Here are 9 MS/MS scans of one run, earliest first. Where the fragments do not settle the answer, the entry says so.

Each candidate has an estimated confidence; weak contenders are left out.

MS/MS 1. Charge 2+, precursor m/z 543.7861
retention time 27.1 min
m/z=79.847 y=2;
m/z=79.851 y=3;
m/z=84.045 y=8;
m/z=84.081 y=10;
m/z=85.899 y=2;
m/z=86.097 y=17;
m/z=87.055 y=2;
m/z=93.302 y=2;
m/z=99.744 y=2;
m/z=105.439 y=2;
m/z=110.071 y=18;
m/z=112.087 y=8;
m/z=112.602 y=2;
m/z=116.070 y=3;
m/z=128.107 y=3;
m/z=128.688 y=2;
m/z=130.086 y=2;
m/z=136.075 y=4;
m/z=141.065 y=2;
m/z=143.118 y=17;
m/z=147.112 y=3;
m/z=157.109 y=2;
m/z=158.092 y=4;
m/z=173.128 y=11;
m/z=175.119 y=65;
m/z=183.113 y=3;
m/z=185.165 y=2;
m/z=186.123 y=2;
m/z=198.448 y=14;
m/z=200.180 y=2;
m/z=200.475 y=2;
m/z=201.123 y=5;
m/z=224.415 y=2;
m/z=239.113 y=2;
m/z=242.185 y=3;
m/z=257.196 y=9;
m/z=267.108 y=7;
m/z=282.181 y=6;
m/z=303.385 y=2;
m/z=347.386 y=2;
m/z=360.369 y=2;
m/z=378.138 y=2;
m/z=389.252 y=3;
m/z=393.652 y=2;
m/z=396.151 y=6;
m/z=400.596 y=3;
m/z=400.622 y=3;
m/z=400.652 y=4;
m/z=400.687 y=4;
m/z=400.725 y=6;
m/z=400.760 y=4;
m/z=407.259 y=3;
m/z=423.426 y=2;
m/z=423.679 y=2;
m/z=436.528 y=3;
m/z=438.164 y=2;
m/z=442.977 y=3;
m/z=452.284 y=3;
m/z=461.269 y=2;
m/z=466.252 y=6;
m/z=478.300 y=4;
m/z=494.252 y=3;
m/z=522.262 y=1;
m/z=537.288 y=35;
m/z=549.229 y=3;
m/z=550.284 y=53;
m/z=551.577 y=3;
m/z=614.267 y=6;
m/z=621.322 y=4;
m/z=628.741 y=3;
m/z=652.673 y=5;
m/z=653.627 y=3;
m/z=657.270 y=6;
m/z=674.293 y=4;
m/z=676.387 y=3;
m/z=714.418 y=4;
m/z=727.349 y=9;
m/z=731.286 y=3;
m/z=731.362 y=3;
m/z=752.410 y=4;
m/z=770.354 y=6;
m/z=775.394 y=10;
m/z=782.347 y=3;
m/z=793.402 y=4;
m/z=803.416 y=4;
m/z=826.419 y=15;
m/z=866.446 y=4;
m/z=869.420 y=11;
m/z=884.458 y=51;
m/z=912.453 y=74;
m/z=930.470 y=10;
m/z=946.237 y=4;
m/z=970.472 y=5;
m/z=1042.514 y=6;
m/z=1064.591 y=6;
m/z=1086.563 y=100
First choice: VTVIDAPGHR with a sodium ion in place of a proton (+21.982 Da); the site is not settled
Estimated probability: 90%
Assigned peaks:
- y1, 175.119
- y4, 466.252
- y5, 537.288
- y6, 674.293
- y9(2+), 494.252
- b2, 201.123
- b5, 550.284
- b6, 621.322
- b8, 775.394
- b9, 912.453
- y1-H2O, 157.109
- y1-NH3, 158.092
- y6-NH3, 657.270
- y7-NH3, 770.354
- y8-NH3, 869.420
- y9-NH3, 970.472
- b2-H2O, 183.113
- b3-H2O, 282.181
- a2, 173.128
- a9, 884.458
- precursor, 1086.563
- immonium L/I, 86.097
- immonium H, 110.071
- immonium R-NH3, 112.087

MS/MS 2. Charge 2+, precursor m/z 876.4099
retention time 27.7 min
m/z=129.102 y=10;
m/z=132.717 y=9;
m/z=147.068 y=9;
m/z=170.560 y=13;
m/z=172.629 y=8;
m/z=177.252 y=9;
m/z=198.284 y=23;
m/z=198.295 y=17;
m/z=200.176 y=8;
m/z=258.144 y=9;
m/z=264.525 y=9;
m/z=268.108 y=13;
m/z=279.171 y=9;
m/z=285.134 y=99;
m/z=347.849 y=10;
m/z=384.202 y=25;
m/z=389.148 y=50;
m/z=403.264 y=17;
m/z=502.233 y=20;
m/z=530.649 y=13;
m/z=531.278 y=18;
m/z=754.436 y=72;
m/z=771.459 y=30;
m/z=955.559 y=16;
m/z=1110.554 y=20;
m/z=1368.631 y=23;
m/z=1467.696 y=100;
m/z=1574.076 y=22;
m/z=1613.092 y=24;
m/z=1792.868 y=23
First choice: FHVEEEGKGVSPTGEK with a sodium ion in place of a proton (+21.982 Da) (unlocalised)
Estimated probability: 40%
Assigned peaks:
- y5, 531.278
- y11, 1110.554
- y13, 1368.631
- y14, 1467.696
- b2, 285.134
- b3, 384.202
- y1-H2O, 129.102
- y2-H2O, 258.144

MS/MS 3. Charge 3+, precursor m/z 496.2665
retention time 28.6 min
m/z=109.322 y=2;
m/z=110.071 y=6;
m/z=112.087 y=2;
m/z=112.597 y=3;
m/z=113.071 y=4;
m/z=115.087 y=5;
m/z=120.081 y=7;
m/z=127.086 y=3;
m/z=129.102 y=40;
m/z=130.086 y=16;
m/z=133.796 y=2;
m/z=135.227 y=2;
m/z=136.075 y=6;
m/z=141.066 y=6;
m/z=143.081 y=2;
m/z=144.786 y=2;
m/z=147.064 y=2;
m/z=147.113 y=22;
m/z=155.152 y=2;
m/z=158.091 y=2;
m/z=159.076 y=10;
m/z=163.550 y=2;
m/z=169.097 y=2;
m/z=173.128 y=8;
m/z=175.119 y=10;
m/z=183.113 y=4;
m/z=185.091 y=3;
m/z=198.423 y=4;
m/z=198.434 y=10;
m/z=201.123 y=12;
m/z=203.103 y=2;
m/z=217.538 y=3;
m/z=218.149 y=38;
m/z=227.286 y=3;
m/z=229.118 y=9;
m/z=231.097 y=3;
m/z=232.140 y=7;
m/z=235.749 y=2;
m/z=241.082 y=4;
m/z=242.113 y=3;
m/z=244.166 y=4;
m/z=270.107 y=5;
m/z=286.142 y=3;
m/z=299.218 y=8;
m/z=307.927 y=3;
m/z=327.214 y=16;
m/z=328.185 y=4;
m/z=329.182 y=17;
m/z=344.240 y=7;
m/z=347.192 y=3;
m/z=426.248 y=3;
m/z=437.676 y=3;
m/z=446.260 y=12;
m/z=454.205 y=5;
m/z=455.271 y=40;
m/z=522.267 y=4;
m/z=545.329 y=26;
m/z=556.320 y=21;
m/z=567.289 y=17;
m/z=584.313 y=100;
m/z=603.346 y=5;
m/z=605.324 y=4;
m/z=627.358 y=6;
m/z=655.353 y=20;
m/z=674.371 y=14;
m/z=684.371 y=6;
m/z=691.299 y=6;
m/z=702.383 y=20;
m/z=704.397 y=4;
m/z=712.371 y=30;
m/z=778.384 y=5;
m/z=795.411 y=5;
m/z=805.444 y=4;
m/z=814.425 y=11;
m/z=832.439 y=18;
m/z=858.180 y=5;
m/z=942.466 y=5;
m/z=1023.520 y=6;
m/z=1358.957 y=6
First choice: [Carbamidomethyl]-RIQEAGTEVVEAK
Estimated probability: 75%
Assigned peaks:
- y1, 147.113
- y2, 218.149
- y3, 347.192
- y4, 446.260
- y5, 545.329
- y6, 674.371
- y8, 832.439
- b2, 327.214
- b3, 455.271
- b4, 584.313
- b5, 655.353
- b6, 712.371
- b8, 942.466
- y1-H2O, 129.102
- y1-NH3, 130.086
- y2-NH3, 201.123
- y3-H2O, 329.182
- y8-H2O, 814.425
- b4-NH3, 567.289
- b7-H2O, 795.411
- b9-H2O, 1023.520
- a2, 299.218
- a4, 556.320
- a5, 627.358
- internal-GT-H2O, 141.066
- internal-GT, 159.076
- internal-TE-CO, 203.103
- internal-EV, 229.118
- internal-TE, 231.097
- internal-EVV, 328.185
- immonium R-NH3, 112.087

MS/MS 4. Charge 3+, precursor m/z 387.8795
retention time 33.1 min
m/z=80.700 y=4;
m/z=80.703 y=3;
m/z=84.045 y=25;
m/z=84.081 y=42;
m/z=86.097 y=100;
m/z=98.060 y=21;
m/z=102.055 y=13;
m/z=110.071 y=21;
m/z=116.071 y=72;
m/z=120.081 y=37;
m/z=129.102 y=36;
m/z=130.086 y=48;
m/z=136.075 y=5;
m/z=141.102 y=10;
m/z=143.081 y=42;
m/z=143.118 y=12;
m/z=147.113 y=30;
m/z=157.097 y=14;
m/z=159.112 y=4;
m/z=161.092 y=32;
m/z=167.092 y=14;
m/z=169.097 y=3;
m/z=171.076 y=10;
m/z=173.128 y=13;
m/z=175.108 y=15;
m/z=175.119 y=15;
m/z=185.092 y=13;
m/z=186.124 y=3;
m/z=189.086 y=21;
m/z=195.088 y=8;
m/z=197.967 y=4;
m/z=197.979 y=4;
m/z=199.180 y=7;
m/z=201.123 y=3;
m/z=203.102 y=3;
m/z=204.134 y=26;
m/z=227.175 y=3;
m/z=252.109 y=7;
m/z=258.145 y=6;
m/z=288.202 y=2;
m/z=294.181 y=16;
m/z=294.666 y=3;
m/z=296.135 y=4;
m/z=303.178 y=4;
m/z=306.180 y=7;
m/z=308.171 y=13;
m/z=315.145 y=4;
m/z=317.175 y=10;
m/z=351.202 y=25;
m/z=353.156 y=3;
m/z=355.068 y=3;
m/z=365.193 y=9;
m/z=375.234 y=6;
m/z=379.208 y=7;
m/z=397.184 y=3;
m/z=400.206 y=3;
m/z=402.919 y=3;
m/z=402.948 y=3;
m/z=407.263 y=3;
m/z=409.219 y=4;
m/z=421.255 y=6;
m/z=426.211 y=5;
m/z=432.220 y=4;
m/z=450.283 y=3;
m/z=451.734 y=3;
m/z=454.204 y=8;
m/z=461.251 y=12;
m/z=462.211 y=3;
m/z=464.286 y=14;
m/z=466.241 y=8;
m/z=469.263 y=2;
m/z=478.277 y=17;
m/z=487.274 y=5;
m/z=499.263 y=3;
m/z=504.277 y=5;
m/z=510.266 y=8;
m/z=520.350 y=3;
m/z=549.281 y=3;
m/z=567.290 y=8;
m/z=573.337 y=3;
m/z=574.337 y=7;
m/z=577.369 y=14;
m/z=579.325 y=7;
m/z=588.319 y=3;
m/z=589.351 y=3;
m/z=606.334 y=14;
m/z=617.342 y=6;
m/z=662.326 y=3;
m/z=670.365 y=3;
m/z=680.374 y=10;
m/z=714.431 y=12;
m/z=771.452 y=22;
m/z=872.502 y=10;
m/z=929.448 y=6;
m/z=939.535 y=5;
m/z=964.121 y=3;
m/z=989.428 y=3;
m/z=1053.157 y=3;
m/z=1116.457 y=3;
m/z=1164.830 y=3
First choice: STTTGH[Carbamidomethyl]LIFK
Estimated probability: 50%
Assigned peaks:
- y1, 147.113
- y2, 294.181
- y3, 407.263
- y3(2+), 204.134
- y4, 520.350
- y5, 714.431
- y6, 771.452
- y7, 872.502
- y8(2+), 487.274
- b2, 189.086
- y1-H2O, 129.102
- y1-NH3, 130.086
- y8-H2O(2+), 478.277
- b2-H2O, 171.076
- b9-H2O(2+), 499.263
- a2, 161.092
- internal-TGH[Carbamidomethyl], 353.156
- internal-GH[Carbamidomethyl]L, 365.193
- internal-H[Carbamidomethyl]LI, 421.255
- internal-TTGH[Carbamidomethyl], 454.204
- internal-TGH[Carbamidomethyl]L, 466.241
- immonium K-NH3, 84.081
- immonium L/I, 86.097
- immonium H, 110.071
- immonium F, 120.081

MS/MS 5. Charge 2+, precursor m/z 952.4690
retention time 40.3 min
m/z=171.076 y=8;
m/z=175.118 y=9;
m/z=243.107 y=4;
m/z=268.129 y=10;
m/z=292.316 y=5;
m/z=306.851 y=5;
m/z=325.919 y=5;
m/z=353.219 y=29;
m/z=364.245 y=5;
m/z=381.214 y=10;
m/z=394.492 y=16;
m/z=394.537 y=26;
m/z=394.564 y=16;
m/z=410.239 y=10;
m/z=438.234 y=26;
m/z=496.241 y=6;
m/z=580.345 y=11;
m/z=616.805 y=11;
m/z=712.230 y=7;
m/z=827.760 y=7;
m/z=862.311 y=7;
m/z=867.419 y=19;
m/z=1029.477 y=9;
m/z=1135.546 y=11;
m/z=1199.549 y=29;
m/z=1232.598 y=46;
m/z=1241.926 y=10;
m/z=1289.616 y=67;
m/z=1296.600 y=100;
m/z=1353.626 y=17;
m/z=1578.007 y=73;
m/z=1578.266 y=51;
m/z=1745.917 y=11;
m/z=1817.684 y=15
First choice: GLP[Oxidation]GPLGPP[Oxidation]GPP[Oxidation]GM[Oxidation]TGPQGR
Estimated probability: 20%
Lower-ranked matches: GLP[Oxidation]GPLGPP[Oxidation]GP[Oxidation]P[Oxidation]GMTGPQGR [5%]; GLP[Oxidation]GPLGPP[Oxidation]GPP[Oxidation]GMTGP[Oxidation]QGR [5%]
Assigned peaks (first sequence):
- y1, 175.118
- y10, 1029.477
- y12, 1199.549
- y13, 1296.600
- y14, 1353.626
- y18(2+), 867.419
- b5, 438.234
- b14, 1289.616
- y12-CH4SO, 1135.546
- y13-CH4SO, 1232.598
- a5, 410.239
- internal-P[Oxidation]GP, 268.129
- internal-LP[Oxidation]GP, 381.214

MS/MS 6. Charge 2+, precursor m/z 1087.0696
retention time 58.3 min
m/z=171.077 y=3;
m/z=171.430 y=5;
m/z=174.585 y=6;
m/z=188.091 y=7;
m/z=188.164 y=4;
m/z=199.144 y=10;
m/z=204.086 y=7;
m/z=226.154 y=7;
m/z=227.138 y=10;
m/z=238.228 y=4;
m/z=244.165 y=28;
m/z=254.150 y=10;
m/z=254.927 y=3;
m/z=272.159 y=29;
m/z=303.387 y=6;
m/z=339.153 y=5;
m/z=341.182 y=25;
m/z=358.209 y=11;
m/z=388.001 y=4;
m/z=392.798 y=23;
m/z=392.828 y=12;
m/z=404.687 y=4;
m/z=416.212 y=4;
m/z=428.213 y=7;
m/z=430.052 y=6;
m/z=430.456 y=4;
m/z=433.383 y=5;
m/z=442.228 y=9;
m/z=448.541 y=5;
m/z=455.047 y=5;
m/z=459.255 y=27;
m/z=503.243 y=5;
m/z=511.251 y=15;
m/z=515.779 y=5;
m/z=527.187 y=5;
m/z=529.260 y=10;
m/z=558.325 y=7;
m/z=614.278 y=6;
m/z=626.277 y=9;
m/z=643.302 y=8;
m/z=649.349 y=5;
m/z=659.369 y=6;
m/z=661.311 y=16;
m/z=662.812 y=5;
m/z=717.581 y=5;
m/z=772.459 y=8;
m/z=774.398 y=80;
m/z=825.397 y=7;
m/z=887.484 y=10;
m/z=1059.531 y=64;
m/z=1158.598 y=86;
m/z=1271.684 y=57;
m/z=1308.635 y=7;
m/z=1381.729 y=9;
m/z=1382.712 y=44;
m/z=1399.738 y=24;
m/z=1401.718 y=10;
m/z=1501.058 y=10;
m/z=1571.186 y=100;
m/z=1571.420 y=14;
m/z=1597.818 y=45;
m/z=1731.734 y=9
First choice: [Carbamidomethyl]-LTSSTNIQIVGDDLTVTNPK
Estimated probability: 75%
Assigned peaks:
- y2, 244.165
- y3, 358.209
- y4, 459.255
- y5, 558.325
- y6, 659.369
- y7, 772.459
- y8, 887.484
- y10, 1059.531
- y11, 1158.598
- y12, 1271.684
- y13, 1399.738
- b2, 272.159
- b6, 661.311
- b7, 774.398
- y2-H2O, 226.154
- y2-NH3, 227.138
- y4-NH3, 442.228
- y13-H2O, 1381.729
- y13-NH3, 1382.712
- b2-H2O, 254.150
- b3-H2O, 341.182
- b4-H2O, 428.213
- b5-H2O, 529.260
- b6-H2O, 643.302
- b15-H2O, 1597.818
- internal-STNI, 416.212

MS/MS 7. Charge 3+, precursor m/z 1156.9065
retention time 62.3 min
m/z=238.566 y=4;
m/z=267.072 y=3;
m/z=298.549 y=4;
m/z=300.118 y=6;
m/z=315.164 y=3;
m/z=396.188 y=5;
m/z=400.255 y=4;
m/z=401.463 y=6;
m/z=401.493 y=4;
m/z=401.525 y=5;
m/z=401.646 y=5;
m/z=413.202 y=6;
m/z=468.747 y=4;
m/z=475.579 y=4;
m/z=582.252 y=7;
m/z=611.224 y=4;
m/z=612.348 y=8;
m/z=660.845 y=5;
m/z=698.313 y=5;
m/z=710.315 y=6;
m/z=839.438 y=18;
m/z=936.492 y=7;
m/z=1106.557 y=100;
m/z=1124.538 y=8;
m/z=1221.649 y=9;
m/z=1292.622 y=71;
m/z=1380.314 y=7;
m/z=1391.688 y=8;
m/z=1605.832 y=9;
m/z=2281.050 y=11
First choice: GLSGLP[Oxidation]GEIGPVGAP[Oxidation]GPQGEAGFVGEP[Oxidation]GPP[Oxidation]GGP[Oxidation]GPIGR
Estimated probability: 30%
Assigned peaks:
- y6, 612.348
- y9, 839.438
- y10, 936.492
- y10(2+), 468.747
- y12, 1106.557
- y14, 1292.622
- y15, 1391.688
- y24(2+), 1124.538
- b4, 315.164
- b14, 1221.649
- internal-P[Oxidation]GE, 300.118
- internal-P[Oxidation]GPQ, 396.188
- internal-LP[Oxidation]GE, 413.202
- internal-P[Oxidation]GPQGE, 582.252

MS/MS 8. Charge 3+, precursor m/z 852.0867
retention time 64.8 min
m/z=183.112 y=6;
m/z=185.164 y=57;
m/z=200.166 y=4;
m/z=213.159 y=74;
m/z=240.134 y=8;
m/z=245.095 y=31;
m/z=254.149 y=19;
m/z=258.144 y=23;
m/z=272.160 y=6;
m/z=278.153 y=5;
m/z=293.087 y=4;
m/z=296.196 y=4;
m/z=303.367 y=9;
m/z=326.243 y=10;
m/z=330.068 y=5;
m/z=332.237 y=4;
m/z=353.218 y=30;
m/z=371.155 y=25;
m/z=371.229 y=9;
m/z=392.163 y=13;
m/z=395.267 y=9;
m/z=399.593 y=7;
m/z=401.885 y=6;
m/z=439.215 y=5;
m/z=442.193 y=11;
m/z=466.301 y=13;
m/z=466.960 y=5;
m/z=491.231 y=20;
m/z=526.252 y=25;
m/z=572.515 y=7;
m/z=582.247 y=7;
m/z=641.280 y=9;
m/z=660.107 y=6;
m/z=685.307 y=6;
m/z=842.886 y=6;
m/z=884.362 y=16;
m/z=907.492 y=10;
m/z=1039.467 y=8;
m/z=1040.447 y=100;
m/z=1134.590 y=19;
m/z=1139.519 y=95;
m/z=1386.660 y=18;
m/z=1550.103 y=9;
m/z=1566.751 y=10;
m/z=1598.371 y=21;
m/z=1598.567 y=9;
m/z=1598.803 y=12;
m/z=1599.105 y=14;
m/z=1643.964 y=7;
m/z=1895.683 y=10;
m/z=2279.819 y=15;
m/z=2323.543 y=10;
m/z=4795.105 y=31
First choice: VIISAPSADAPM[Oxidation]FVVGVNEN[Deamidated]SYEK
Estimated probability: 55%
Lower-ranked matches: VIISAPSADAP[Oxidation]MFVVGVNEN[Deamidated]SYEK [20%]; VIISAP[Oxidation]SADAPMFVVGVNEN[Deamidated]SYEK [10%]
Assigned peaks (first sequence):
- y3, 439.215
- y4, 526.252
- y5, 641.280
- y7, 884.362
- y9, 1040.447
- y10, 1139.519
- b2, 213.159
- b3, 326.243
- y2-H2O, 258.144
- b4-H2O, 395.267
- b5-H2O, 466.301
- b10-H2O, 907.492
- a2, 185.164
- internal-PM[Oxidation], 245.095
- internal-ISA-H2O, 254.149
- internal-ISA, 272.160
- internal-PSAD, 371.155
- internal-PM[Oxidation]F, 392.163
- internal-PSADA, 442.193
- internal-PM[Oxidation]FV, 491.231

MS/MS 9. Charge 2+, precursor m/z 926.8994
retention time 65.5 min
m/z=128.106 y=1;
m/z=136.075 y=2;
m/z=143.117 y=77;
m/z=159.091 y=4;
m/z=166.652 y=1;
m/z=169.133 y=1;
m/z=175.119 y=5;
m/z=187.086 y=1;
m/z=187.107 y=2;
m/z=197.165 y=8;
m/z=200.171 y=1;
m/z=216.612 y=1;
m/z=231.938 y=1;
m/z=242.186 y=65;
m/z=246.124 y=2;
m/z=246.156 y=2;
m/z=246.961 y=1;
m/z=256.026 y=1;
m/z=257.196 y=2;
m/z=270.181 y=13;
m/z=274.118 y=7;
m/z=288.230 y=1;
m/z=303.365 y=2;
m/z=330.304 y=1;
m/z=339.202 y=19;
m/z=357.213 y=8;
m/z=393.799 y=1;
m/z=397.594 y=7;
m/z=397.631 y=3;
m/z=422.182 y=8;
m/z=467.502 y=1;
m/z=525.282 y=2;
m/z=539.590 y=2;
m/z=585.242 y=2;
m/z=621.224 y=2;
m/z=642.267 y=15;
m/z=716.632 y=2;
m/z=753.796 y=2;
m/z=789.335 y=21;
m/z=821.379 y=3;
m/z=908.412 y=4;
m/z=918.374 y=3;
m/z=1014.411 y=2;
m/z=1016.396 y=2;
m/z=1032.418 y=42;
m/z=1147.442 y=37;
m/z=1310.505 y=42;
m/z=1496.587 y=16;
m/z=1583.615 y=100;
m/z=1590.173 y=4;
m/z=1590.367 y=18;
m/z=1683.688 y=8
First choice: [Carbamidomethyl]-LVSWYDNEFGYSC[Carbamidomethyl]R
Estimated probability: 65%
Assigned peaks:
- y1, 175.119
- y3, 422.182
- y4, 585.242
- y5, 642.267
- y6, 789.335
- y7, 918.374
- y8, 1032.418
- y9, 1147.442
- y10, 1310.505
- y11, 1496.587
- y12, 1583.615
- b2, 270.181
- b3, 357.213
- b6, 821.379
- y8-H2O, 1014.411
- b3-H2O, 339.202
- b4-H2O, 525.282
- a1, 143.117
- a2, 242.186
- internal-VS, 187.107
- internal-SW-CO, 246.124
- internal-SW, 274.118
- immonium Y, 136.075
- immonium W, 159.091

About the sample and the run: Sample species: Schistosoma mansoni. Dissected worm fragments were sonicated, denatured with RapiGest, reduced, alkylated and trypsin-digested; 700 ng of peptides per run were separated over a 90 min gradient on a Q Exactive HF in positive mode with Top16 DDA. Digestion: trypsin. These spectra were measured on Q Exactive HF.